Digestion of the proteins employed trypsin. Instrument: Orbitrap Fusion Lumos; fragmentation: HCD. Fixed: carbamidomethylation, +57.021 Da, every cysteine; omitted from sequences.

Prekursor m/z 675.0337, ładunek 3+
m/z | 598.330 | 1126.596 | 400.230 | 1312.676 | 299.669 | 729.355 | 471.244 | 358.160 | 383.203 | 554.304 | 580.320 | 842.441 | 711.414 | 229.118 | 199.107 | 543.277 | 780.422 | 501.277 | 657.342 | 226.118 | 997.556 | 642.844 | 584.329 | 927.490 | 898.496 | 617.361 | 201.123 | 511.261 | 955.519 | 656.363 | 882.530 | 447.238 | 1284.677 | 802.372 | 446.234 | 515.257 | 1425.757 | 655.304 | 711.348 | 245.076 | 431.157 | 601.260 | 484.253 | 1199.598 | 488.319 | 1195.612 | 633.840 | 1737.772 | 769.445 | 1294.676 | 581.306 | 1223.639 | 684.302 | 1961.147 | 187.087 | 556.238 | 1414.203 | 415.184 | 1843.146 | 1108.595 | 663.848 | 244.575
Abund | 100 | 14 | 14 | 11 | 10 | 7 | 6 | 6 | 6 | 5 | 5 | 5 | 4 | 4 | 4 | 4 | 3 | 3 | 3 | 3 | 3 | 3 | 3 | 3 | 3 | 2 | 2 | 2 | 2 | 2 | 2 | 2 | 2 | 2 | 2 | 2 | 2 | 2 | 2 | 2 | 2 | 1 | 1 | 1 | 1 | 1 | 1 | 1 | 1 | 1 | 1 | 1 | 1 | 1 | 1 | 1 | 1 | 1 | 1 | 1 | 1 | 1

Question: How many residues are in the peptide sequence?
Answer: Number of residues: 17.

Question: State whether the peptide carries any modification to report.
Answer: No, nothing to report.

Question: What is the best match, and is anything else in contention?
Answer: IDELLKAVDEWIPTPQR
Match confidence: 0.99

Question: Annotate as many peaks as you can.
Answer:
ion	m/z
internal PT	199.107
a2	201.123
internal PQ	226.118
b2	229.118
internal DE	245.076
y5 2+	299.669
b3	358.160
y3-NH3	383.203
y3	400.230
internal AVDE	415.184
internal DEW	431.157
b4	471.244
y4-NH3	484.253
y4	501.277
y5-H2O	580.320
y5-NH3	581.306
b5	584.329
y5	598.330
y6	711.414
b8	882.530
b9	997.556
b10-H2O	1108.595
b10	1126.596
a11	1284.677
b11-H2O	1294.676
b11	1312.676
b12	1425.757

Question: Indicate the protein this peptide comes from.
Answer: Elongation factor Tu (CTHT_0065730, G0SGB5, Chaetomium thermophilum), residues 233 to 249.

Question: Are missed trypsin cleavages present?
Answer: Missed cleavage count: 1; located after K6.

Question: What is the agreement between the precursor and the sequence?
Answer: The error is +0.3 ppm, given a calculated m/z of 675.0335.

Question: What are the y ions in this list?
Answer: y3, y4, y5 and y6.